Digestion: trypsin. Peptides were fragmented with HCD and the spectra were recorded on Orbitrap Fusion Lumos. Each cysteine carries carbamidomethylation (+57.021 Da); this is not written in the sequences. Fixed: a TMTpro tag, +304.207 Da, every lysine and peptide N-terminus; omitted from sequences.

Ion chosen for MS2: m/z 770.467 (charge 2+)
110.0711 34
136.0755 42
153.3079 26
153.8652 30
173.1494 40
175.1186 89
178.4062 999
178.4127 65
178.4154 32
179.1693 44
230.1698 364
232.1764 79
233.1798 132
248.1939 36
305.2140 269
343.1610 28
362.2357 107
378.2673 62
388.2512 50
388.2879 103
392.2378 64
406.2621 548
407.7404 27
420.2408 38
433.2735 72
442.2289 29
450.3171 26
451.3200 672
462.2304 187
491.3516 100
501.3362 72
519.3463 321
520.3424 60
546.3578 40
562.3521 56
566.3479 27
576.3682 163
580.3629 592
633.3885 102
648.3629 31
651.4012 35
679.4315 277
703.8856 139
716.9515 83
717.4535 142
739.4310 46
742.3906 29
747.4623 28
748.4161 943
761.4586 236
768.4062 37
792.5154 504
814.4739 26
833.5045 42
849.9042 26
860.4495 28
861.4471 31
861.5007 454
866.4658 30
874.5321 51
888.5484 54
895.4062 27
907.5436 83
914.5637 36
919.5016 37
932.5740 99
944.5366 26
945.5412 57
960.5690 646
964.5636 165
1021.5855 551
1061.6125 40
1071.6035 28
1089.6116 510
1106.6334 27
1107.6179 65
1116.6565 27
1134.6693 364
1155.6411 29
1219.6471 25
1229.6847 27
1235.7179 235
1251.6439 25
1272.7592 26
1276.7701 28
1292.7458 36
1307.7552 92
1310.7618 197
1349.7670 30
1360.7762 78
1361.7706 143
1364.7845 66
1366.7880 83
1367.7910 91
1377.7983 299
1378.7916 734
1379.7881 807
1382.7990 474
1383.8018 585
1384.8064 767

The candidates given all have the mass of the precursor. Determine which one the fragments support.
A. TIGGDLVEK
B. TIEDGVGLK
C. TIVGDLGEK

TIGGDLVEK, listed as A.

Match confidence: firm
Peaks accounted for:
451.3200: y1+
580.3629: y2+
679.4315: y3+
792.5154: y4+
907.5436: y5+
964.5636: y6+
1021.5855: y7+
1134.6693: y8+
406.2621: b1+
519.3463: b2+
576.3682: b3+
633.3885: b4+
748.4161: b5+
861.5007: b6+
960.5690: b7+
1089.6116: b8+
562.3521: y2-H2O+
388.2512: y4-NH3++
1116.6565: y8-H2O+
501.3362: b2-H2O+
1071.6035: b8-H2O+
378.2673: a1+
491.3516: a2+
833.5045: a6+
932.5740: a7+
1061.6125: a8+
761.4586: precursor-H2O++
343.1610: internal-IGGD
305.2140: tag ion